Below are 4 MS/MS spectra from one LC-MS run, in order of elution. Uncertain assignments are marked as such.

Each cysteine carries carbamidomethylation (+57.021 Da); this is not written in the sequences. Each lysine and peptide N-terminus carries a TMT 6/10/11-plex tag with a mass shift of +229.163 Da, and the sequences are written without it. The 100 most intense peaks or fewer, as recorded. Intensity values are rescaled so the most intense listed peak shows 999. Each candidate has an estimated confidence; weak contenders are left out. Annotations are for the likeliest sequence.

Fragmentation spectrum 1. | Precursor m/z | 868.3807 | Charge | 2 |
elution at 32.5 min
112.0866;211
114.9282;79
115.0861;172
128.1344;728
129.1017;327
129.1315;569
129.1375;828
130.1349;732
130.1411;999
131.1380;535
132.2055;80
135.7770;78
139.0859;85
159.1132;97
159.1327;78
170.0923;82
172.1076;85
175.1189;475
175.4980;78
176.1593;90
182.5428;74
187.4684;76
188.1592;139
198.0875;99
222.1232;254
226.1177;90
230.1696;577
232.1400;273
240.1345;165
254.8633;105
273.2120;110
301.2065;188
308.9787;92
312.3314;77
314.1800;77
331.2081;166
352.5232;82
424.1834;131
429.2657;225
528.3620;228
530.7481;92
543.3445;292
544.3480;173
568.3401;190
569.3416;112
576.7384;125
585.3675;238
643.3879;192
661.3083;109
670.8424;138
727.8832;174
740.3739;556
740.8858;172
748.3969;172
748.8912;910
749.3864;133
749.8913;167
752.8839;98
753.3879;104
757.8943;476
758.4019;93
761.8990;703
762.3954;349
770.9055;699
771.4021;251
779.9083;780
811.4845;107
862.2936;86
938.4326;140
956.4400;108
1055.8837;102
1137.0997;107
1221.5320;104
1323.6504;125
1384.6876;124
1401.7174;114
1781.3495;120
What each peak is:
y1 175.12
y2 232.14
y3 331.21
b1 301.21
b2 429.27
b3 585.37
y3-NH3 314.18
y6-H3PO4 661.31
b3-NH3 568.34
b8-NH3 1221.53
a1 273.21
immonium R-NH3 112.09
intact tag 230.17
tag reporter 128.13
tag reporter 129.13
tag reporter 129.14
tag reporter 130.13
tag reporter 130.14
tag reporter 131.14
b3-NH3 13C 569.34
Assignment: AQRPQS(ph)CTS(ph)VGR (confidence 0.85); or AQRPQS(ph)CT(ph)SVGR (confidence 0.10)
Modified residues: phosphorylation on S6 and phosphorylation on S9
Chemical formula: C60[13C]4H113N22[15N]O27P2S
Theoretical neutral mass: 1734.7477 Da
Intensity explained: 41%
Backbone bonds with an ion: 6 of 11
Species: Homo sapiens

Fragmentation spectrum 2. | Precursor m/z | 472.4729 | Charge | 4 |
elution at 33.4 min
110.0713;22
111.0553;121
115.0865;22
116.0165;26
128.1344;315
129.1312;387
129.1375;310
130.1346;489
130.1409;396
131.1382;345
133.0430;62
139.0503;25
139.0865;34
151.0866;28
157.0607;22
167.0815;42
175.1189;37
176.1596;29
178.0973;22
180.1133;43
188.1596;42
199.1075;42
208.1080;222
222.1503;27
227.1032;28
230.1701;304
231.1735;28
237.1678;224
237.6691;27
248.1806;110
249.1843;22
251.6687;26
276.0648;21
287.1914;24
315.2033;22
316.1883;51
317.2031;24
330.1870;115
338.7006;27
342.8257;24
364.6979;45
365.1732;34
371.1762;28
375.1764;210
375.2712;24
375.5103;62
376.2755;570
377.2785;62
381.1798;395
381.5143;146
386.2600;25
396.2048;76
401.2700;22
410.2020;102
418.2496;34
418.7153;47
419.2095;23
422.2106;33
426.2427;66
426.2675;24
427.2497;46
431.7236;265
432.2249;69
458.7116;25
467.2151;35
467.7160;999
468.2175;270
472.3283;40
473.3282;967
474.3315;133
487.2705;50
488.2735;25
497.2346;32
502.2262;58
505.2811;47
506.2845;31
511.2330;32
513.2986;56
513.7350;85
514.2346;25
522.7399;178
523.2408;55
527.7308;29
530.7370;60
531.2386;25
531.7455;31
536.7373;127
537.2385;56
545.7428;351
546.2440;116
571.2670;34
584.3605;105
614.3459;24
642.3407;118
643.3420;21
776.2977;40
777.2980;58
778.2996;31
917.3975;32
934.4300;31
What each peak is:
y1 376.28
y2 2+ 237.17
b1 287.19
b2 2+ 222.15
b4 2+ 330.19
b5 2+ 410.20
b6 934.43
b6 2+ 467.72
b7 2+ 511.23
y3-H2O 584.36
b2-NH3 426.27
b3-NH3 513.30
b4-NH3 642.34
b6-NH3 917.40
b6-H2O 2+ 458.71
b7-H2O 2+ 502.23
b8-H3PO4 2+ 545.74
int. PE-CO 199.11
int. PE 227.10
int. CD 276.06
immonium C(cam) 133.04
intact tag 230.17
tag reporter 128.13
tag reporter 129.13
tag reporter 129.14
tag reporter 130.13
tag reporter 130.14
tag reporter 131.14
intact tag 13C 231.17
y2 2+ 13C 237.67
y1 13C 377.28
b6 2+ 13C 468.22
b8-H3PO4 2+ 13C 546.24
b4-NH3 13C 643.34
Assignment: GRSECDSS(ph)PEPK (confidence 0.70); or GRSECDS(ph)SPEPK (confidence 0.30)
Species: Homo sapiens

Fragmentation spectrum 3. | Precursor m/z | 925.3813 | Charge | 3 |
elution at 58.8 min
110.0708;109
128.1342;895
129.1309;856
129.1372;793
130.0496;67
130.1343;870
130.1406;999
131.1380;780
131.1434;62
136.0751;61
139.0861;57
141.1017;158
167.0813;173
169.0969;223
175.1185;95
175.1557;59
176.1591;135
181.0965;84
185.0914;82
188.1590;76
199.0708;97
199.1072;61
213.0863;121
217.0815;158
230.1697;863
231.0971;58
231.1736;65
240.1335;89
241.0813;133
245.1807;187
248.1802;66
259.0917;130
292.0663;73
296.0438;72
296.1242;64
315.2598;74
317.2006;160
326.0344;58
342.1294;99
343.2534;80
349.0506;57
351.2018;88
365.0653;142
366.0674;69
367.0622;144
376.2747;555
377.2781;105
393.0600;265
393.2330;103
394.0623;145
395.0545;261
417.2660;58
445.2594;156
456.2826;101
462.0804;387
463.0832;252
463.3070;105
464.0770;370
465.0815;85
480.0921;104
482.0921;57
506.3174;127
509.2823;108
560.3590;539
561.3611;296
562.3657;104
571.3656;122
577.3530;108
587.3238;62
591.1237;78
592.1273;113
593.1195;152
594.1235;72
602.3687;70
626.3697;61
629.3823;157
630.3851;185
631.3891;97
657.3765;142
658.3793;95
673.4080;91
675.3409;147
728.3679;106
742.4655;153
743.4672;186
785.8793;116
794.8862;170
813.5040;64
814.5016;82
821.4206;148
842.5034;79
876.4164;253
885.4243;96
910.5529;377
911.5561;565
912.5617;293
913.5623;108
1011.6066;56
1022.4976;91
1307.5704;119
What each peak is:
y1 175.12
y6 675.34
b1 393.23
b2 506.32
b3 577.35
b5 821.42
b7 1022.50
immonium Y 136.08
intact tag 230.17
tag reporter 128.13
tag reporter 129.13
tag reporter 129.14
tag reporter 130.13
tag reporter 130.14
tag reporter 131.14
tag reporter 131.14
intact tag 13C 231.17
Assignment: YLAEDSNM(ox)SVPS(ph)EPSS(ph)PQSSTR (confidence 0.35); or YLAEDSNM(ox)S(ph)VPSEPSS(ph)PQSSTR (confidence 0.20); or YLAEDSNM(ox)SVPS(ph)EPS(ph)SPQSSTR (confidence 0.10); or YLAEDSNM(ox)SVPSEPS(ph)S(ph)PQSSTR (confidence 0.10)

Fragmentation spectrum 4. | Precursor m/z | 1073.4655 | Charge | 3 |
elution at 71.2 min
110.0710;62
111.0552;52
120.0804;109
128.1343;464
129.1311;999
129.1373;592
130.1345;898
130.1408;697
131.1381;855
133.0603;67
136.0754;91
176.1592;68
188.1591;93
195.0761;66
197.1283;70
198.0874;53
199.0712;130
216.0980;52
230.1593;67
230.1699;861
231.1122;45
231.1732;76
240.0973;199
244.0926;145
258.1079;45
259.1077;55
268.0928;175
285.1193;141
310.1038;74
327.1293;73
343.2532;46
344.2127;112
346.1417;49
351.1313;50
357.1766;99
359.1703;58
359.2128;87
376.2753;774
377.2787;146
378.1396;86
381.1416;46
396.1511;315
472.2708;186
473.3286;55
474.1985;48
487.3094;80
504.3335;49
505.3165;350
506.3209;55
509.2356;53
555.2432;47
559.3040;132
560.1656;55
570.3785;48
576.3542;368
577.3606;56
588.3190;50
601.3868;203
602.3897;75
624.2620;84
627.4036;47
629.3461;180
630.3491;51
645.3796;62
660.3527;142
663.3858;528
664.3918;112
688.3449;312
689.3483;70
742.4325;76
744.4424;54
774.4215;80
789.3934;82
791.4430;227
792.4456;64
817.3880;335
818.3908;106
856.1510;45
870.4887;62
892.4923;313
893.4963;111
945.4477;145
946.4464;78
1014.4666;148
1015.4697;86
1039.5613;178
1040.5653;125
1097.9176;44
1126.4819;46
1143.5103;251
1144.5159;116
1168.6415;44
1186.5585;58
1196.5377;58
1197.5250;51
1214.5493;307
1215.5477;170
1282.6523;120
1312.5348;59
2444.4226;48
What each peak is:
y1 376.28
y2 505.32
y3 576.35
y4 663.39
y5 791.44
y6 892.49
y7 1039.56
y9 1282.65
b1 344.21
b2 472.27
b3 559.30
b4 688.34
b5 817.39
b6 945.45
b9 1312.53
y2-H2O 487.31
y4-H2O 645.38
y5-NH3 774.42
b7-H3PO4 1014.47
b8-H3PO4 1143.51
b9-H3PO4 1214.55
a4 660.35
a5 789.39
int. QS-H2O 198.09
int. QS 216.10
int. EQ-H2O 240.10
int. DQ 244.09
int. EQ 258.11
int. QLD 357.18
immonium F 120.08
intact tag 230.17
tag reporter 128.13
tag reporter 129.13
tag reporter 129.14
tag reporter 130.13
tag reporter 130.14
tag reporter 131.14
intact tag 13C 231.17
y1 13C 377.28
y2 13C 506.32
y3 13C 577.36
y4 13C 664.39
b4 13C 689.35
y5 13C 792.45
b5 13C 818.39
y6 13C 893.50
b6 13C 946.45
b7-H3PO4 13C 1015.47
y7 13C 1040.57
b8-H3PO4 13C 1144.52
b9-H3PO4 13C 1215.55
Assignment: NQSEEQS(ph)EASS(ph)EQLDQFTQSAEK (confidence 0.70); or NQSEEQS(ph)EAS(ph)SEQLDQFTQSAEK (confidence 0.25)
Species: Homo sapiens

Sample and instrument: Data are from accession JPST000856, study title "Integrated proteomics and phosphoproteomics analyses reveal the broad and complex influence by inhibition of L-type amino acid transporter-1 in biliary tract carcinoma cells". organism=Homo sapiens. Cells treated with JPH203 for 1 day; proteins digested, TMT-labelled, phosphopeptides enriched by immobilized metal affinity chromatography (IMAC) or whole proteome analysed; fractionated; LC-MS/MS on Q Exactive with MS2-based TMT quantitation. Protease used: trypsin. Measured on Q Exactive.